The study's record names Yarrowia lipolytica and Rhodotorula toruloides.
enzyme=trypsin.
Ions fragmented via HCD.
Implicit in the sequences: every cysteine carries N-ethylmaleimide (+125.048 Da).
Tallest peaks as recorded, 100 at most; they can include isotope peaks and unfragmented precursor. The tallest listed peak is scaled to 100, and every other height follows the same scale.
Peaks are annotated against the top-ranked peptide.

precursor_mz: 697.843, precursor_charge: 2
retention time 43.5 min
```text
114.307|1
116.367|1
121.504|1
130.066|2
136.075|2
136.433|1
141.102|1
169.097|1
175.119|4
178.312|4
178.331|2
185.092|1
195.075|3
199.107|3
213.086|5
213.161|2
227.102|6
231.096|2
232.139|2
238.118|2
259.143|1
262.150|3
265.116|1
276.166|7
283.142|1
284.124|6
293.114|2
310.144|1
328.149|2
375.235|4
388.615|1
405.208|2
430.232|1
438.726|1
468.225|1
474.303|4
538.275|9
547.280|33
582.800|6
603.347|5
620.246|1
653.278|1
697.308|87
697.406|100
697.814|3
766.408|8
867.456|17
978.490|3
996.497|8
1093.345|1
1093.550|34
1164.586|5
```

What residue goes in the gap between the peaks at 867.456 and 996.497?
Measured gap 129.041 versus residue mass 129.043: a match to glutamate (E).

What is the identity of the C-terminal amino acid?
Arginine, R.

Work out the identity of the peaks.
1093.550 → y(9)
547.280 → y(9)²⁺
867.456 → y(7)
538.275 → y(9)-H2O²⁺
996.497 → y(8)
766.408 → y(6)
284.124 → b(3)-H2O
582.800 → y(10)²⁺
227.102 → PE internal
213.086 → b(2)-H2O
603.347 → y(5)
1164.586 → y(10)
175.119 → y(1)
375.235 → y(3)
474.303 → y(4)
199.107 → PE-CO internal
262.150 → y(2)
978.490 → y(8)-H2O
328.149 → PET internal
231.096 → b(2)
136.075 → imm. Y
213.161 → VI internal
293.114 → YE internal
265.116 → TY internal
141.102 → AP-CO internal
169.097 → AP internal

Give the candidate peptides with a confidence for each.
ETAPETYEVISR
Estimated probability: 99%

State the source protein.
RHTO0S01e17216g1_1 (RHTO0S_01e17216g, A0A061AF75, Rhodotorula toruloides), residues 546 to 557; the same sequence is also encoded elsewhere (other genes: 2).

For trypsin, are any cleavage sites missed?
Count: 0.